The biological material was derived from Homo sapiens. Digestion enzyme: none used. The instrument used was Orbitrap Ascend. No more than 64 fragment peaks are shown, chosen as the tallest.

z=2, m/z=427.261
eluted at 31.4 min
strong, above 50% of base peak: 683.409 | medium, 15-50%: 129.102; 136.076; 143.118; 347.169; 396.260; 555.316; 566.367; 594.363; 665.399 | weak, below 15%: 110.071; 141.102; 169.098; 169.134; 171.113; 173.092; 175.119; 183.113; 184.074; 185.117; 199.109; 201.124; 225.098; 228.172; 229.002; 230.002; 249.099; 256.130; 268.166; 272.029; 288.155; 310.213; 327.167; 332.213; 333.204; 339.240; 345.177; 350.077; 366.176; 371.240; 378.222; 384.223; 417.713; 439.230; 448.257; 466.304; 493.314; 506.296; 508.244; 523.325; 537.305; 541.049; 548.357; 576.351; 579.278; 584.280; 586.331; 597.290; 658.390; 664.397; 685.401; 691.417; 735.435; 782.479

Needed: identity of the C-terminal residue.
That is alanine (A).

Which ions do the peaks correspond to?
ion	m/z
y3	288.155
y4	345.177
y6	555.316
y7	683.409
y8	782.479
b2	171.113
b4	396.260
b6	566.367
b7(2+)	332.213
y2-H2O	173.092
y4-H2O	327.167
y6-H2O	537.305
y7-H2O	665.399
y7-H2O(2+)	333.204
b6-H2O	548.357
a2	143.118
internal PT	199.109
internal VK	228.172
internal GPT	256.130
internal PLG	268.166
internal KPL	339.240

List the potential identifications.
AVKPLGPTA (almost certain, 99%)

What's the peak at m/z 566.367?
Identity of m/z 566.367: b6 - the first 6 residues (AVKPLG), charge 1+.

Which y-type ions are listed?
y3, y4, y6, y7 and y8.

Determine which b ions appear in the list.
b2, b4, b6 and b7.